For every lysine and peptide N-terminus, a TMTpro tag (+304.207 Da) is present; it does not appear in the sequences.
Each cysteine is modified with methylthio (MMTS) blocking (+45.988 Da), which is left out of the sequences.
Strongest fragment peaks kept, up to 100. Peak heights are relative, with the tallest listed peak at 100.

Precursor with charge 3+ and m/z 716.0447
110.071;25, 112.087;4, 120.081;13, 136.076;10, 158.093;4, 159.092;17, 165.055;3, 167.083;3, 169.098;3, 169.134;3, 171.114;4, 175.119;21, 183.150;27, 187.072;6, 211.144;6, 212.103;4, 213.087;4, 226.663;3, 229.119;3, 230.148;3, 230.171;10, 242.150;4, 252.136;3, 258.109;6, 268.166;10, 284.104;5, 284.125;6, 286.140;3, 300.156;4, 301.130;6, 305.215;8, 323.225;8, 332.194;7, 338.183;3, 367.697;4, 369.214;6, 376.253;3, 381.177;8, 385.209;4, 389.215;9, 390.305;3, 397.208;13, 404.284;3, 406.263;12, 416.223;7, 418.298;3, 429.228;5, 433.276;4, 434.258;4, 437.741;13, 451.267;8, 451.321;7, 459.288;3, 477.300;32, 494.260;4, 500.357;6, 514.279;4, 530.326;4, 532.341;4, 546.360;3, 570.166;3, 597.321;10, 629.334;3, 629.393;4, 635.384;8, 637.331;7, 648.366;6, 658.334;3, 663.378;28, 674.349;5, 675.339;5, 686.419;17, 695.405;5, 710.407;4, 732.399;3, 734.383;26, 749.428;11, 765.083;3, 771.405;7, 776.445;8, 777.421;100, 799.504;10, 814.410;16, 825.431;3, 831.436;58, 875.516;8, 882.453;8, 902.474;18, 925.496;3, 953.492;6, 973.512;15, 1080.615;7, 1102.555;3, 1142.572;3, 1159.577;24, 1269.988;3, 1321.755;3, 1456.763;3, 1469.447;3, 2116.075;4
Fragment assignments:
- y1+, 175.119
- y2+, 338.183
- y3+, 451.267
- y5+, 637.331
- y6+, 734.383
- y6++, 367.697
- y7+, 831.436
- y7++, 416.223
- y8+, 902.474
- y9+, 973.512
- y10+, 1102.555
- y11+, 1159.577
- b1+, 406.263
- b2+, 477.300
- b3+, 663.378
- b4+, 777.421
- y1-NH3+, 158.093
- y7-NH3+, 814.410
- b2-H2O+, 459.288
- a3+, 635.384
- a4+, 749.428
- int. AP, 169.098
- int. LG, 171.114
- int. PL-CO, 183.150
- int. GE, 187.072
- int. PL, 211.144
- int. NP, 212.103
- int. PPG, 252.136
- int. GEA, 258.109
- int. PLG, 268.166
- int. PGE, 284.125
- int. LGE, 300.156
- int. WN, 301.130
- int. PPGE, 381.177
- int. PLGE, 397.208
- int. PPGEL, 494.260
- R-NH3 immonium, 112.087
- Y immonium, 136.076
- W immonium, 159.092
- intact tag, 305.215
Assignment: TAWNPLGEAAPPGELYR
Match probability: 99%
Calculated mass: 2145.1179 Da
Intensity explained: 63%
Bond coverage: 14 of 16
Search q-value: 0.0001
Residues the ladder does not order: P5-L6, G13-E14

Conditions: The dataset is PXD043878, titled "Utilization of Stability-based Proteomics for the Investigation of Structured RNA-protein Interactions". Source species: Homo sapiens. Conditions of this sample: strain: LNCaP; material: nuclear lysate. enzyme=trypsin. Data were collected with HCD fragmentation on Orbitrap Exploris 480.